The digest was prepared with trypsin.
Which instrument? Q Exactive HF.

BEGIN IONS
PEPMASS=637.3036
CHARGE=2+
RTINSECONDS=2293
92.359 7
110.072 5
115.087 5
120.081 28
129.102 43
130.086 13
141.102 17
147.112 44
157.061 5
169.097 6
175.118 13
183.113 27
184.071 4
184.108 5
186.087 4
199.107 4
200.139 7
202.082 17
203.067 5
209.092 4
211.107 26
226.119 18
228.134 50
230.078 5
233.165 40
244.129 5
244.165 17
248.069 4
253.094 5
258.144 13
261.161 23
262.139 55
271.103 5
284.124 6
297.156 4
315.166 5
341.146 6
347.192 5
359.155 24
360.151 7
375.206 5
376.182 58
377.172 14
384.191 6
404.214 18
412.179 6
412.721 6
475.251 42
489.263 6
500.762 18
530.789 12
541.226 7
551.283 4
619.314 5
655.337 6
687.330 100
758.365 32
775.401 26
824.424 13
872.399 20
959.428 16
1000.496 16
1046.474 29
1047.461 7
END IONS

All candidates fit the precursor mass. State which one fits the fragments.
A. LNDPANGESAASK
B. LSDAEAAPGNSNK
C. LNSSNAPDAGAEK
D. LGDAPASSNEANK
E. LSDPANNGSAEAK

C fits best. Counting the matched b and y ions gives 3 for A, 4 for B, 9 for C, 2 for D and 2 for E.

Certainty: confident
Fragment assignments:
y1-H2O: 129.10
y1-NH3: 130.09
internal AP-CO: 141.10
y1: 147.11
internal AP: 169.10
internal NS-H2O: 184.07
internal NA: 186.09
a2: 200.14
internal NS: 202.08
b2-NH3: 211.11
b2: 228.13
y2-H2O: 258.14
internal APD: 284.12
b3-H2O: 297.16
b3: 315.17
internal PDAG: 341.15
y3: 347.19
internal SSNA: 360.15
b4-H2O: 384.19
y4: 404.21
internal PDAGA: 412.18
y5: 475.25
internal PDAGAE: 541.23
y7: 687.33
y8: 758.37
y11: 1046.47